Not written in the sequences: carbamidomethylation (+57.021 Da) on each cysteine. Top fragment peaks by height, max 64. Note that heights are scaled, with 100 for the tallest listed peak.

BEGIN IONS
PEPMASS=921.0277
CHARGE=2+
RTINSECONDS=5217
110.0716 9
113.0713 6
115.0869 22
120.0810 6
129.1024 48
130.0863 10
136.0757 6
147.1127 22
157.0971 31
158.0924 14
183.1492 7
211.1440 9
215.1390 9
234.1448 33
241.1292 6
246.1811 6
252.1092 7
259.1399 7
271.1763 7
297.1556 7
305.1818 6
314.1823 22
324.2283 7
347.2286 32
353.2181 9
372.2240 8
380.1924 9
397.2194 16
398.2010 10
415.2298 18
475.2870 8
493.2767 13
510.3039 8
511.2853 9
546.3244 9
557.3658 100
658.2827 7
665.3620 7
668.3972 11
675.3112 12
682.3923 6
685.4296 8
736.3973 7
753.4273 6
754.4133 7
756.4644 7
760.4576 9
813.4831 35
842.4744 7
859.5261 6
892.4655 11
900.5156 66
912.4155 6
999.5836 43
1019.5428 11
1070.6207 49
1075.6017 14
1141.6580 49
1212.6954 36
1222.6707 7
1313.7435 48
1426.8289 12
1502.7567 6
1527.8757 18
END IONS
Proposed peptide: GVR(cit)TLTAAAVSGAQPILSK, 0.99
Modifications: citrullination on R3
Chemical formula: C80H141N23O26
Theoretical neutral mass: 1840.0418 Da
Error: -0.5 ppm
From protein: Perilipin-3 (PLIN3, O60664)
Position in protein: 66-84
Species: Homo sapiens
Precursor neutral mass: 1840.041 Da
Stretches of unproven order: G1-V2, P15-I16
Ion assignments: 129.1024: a2 | 130.0863: y1-NH3 | 147.1127: y1 | 157.0971: b2 | 183.1492: internal PI-CO | 211.1440: internal PI | 215.1390: internal TL | 234.1448: y2 | 241.1292: internal R(cit)T-H2O | 259.1399: internal R(cit)T | 297.1556: b3-NH3 | 314.1823: b3 | 324.2283: internal PIL | 347.2286: y3 | 372.2240: internal R(cit)TL | 397.2194: b4-H2O | 398.2010: b4-NH3 | 415.2298: b4 | 510.3039: b5-H2O | 511.2853: b5-NH3 | 557.3658: y5 | 668.3972: y6-NH3 | 682.3923: b7-H2O | 685.4296: y6 | 753.4273: b8-H2O | 754.4133: b8-NH3 | 756.4644: y7 | 813.4831: y8 | 842.4744: b9 | 900.5156: y9 | 999.5836: y10 | 1070.6207: y11 | 1141.6580: y12 | 1212.6954: y13 | 1313.7435: y14 | 1426.8289: y15 | 1527.8757: y16

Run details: Sample origin: Homo sapiens. Sample conditions: material: saliva; clinical group: healthy; fraction: 8. Peptides were generated by digestion with trypsin. Ions fragmented via HCD.